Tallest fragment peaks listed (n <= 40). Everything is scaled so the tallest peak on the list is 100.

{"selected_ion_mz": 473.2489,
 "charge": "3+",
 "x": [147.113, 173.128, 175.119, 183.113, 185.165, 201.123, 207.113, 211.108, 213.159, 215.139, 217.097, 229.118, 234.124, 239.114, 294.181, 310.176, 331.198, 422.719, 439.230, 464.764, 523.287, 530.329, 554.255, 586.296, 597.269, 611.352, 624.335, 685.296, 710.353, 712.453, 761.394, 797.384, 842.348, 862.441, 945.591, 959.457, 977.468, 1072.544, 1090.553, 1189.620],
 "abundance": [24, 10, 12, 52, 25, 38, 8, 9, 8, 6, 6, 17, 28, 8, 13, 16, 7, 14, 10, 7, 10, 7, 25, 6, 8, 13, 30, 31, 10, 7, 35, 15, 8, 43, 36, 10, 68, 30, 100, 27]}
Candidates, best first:
- EVVLDTHTTQFK, probability 99%
Modified residues: none
Chemical formula: C63H100N16O21
Precursor mass error: -0.0 ppm
Bond coverage: 9 of 11
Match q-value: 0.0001
Precursor neutral mass: 1416.725 Da
What each peak is: 147.113 [y1], 185.165 [internal VL-CO], 201.123 [a2], 211.108 [b2-H2O], 213.159 [internal VL], 229.118 [b2], 239.114 [internal TH], 294.181 [y2], 310.176 [b3-H2O], 422.719 [y7-H2O^2+], 523.287 [y4], 624.335 [y5], 761.394 [y6], 862.441 [y7], 959.457 [y8-H2O], 977.468 [y8], 1072.544 [y9-H2O], 1090.553 [y9], 1189.620 [y10]

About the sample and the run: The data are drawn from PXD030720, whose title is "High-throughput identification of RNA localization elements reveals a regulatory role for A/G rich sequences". The sample was taken from Mus musculus. Experimental condition: material: RNA pull-down eluate from differentiated neuronal cell lysate; extract: desthiobiotinylated RNA affinity purification. The proteins underwent trypsin digestion. Measurements were performed with Q Exactive HF as the instrument. The peak lists were processed by MaxQuant, which moves fragments of known charge to their 1+ m/z.